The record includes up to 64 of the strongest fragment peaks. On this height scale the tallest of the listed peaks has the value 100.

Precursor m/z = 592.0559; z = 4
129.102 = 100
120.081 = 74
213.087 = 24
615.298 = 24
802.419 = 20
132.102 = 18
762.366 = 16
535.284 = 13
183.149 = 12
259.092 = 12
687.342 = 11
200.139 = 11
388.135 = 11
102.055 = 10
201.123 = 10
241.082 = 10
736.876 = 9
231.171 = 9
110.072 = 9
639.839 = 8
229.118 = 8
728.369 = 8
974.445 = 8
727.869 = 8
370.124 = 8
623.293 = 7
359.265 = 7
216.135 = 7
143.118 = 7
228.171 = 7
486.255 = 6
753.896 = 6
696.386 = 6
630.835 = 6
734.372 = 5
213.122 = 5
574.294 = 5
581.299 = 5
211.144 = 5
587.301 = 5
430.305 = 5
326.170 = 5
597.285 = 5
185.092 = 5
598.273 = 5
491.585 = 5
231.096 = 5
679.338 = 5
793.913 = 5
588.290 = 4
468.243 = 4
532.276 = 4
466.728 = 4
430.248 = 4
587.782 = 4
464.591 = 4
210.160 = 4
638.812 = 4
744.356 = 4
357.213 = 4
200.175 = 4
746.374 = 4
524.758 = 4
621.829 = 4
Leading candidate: KVEEEFPDLSKHNNHMAKVL
ID confidence: 0.99
Modifications: none
Formula: C104H165N29O32S
Calculated monoisotopic mass: 2364.1896 Da
Precursor mass error: +2.1 ppm
Share of listed intensity explained: 68%
Bonds covered: 15 of 19
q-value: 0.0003
From protein: creatine kinase (C7ASM1)
Protein positions: 15-34
Fragment ions:
- imm. E, 102.06
- imm. H, 110.07
- imm. F, 120.08
- y1, 132.10
- internal PD-28, 185.09
- internal AK, 200.14
- a2, 200.18
- internal LS, 201.12
- b2-18, 210.16
- b2-17, 211.14
- internal PD, 213.09
- internal SK, 216.14
- b2, 228.17
- internal VE, 229.12
- internal EE-28, 231.10
- y2, 231.17
- internal EE-18, 241.08
- internal EE, 259.09
- internal PDL, 326.17
- b3, 357.21
- y3, 359.27
- internal EEE-18, 370.12
- internal EEE, 388.14
- internal MAKV, 430.25
- y4, 430.31
- y12^3, 464.59
- b4-18, 468.24
- b4, 486.26
- y9^2, 532.28
- y14^3, 535.28
- a5, 587.30
- b10^2, 587.78
- b5-18, 597.29
- b5-17, 598.27
- b5, 615.30
- y11-18^2, 630.84
- y11^2, 639.84
- y12^2, 696.39
- a6, 734.37
- b6-18, 744.36
- y19^3, 746.37
- y13^2, 753.90
- b6, 762.37
- y14-17^2, 793.91
- y14^2, 802.42
- b8, 974.45

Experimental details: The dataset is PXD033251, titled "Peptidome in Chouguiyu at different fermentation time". Source organism: Siniperca chuatsi. Sample details: material: fermented fish (Chouguiyu); treatment: spontaneous fermentation; time: 8 days fermentation; extract: peptide extract (0.01 M HCl, ethanol deproteinised). Note that the peptides were measured with no protease digestion. Instrument and fragmentation method: Q Exactive HF, HCD.